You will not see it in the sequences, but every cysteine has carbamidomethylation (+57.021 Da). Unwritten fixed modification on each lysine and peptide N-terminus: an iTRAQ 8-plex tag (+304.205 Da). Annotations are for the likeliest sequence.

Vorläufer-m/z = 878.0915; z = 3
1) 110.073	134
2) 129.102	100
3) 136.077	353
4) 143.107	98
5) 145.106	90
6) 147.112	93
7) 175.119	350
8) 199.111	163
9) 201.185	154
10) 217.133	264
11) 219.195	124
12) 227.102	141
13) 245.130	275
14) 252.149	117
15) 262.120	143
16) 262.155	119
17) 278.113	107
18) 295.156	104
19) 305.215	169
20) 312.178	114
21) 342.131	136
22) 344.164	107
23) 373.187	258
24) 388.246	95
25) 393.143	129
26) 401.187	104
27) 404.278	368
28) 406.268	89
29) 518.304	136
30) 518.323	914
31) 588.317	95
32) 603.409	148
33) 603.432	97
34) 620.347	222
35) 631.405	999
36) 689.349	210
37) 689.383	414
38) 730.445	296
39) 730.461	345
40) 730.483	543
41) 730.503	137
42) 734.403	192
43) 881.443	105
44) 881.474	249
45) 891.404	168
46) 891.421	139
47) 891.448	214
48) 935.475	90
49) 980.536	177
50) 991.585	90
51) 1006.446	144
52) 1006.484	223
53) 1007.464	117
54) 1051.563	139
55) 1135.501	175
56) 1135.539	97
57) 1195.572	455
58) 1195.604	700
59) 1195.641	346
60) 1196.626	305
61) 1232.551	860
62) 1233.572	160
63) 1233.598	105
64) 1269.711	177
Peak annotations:
H immonium: 110.073
Y immonium: 136.077
y1: 175.119
PE internal: 227.102
FN internal: 262.120
NY internal: 278.113
y2: 312.178
PED internal: 342.131
b1: 404.278
b2: 518.323
y4: 588.317
a3: 603.409
b3: 631.405
b4: 730.483
y7: 891.421
b6: 991.585
y8: 1006.446
y9: 1135.501
y10: 1232.551
Ranking:
  VNIVFNYDMPEDSDTYLHR (99%)
Modified residues: only the fixed ones
Elemental formula: C110[13C]7H174N29[15N]O37S
Matched intensity: 41%
Bond coverage: 12 of 18
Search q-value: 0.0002
Precursor neutral mass: 2631.253 Da

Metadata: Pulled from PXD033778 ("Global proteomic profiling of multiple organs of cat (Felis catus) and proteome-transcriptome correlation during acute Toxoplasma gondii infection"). Sample from Felis catus. Sample conditions: time: 7 days post-infection. Protein digestion was performed with trypsin. MS/MS acquired on TripleTOF 5600.